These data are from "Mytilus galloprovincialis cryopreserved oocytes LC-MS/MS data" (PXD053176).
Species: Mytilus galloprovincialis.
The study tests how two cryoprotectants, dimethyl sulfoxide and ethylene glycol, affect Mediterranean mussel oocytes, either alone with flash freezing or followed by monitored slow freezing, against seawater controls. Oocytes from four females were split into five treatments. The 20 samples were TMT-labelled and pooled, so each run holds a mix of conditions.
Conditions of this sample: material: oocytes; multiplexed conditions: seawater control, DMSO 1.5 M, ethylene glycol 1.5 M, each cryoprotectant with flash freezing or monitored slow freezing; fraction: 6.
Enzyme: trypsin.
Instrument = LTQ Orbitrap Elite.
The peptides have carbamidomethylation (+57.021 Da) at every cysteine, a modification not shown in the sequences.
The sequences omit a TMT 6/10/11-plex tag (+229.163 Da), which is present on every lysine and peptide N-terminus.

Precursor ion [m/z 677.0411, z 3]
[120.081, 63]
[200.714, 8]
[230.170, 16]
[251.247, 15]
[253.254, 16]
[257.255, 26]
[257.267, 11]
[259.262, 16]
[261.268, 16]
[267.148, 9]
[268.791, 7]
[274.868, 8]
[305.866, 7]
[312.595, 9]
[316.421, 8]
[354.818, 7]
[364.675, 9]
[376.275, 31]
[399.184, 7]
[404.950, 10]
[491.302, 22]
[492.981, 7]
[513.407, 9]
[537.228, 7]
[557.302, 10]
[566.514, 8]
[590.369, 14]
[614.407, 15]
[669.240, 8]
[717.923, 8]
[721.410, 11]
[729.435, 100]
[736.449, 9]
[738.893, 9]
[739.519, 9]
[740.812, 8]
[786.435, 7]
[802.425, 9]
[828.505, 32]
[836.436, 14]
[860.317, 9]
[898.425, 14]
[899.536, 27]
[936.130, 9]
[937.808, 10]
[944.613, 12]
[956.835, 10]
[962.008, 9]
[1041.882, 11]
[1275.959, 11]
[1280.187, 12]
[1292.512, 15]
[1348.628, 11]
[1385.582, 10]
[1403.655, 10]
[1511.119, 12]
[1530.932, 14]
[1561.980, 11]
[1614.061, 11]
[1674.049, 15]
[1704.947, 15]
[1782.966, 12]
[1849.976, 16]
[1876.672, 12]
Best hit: LSLADVAFFDMVDK, confident
Modifications: only the fixed ones
Chemical formula: C88[13C]8H151N17[15N]2O26S
Cleavages seen: 9 of 13
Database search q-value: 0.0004
Protein: Prostaglandin-H2 D-isomerase / glutathione transferase (MGAL_10B084546, A0A8B6DUI6)
Position in protein: 152-165
Protein's organism: Mytilus galloprovincialis
Interpreted peaks:
| m/z | ion |
|---|---|
| 120.08 | F immonium |
| 230.17 | intact tag |
| 376.28 | y1 |
| 491.30 | y2 |
| 590.37 | y3 |
| 614.41 | b4 |
| 721.41 | y4 |
| 729.44 | b5 |
| 828.51 | b6 |
| 836.44 | y5 |
| 899.54 | b7 |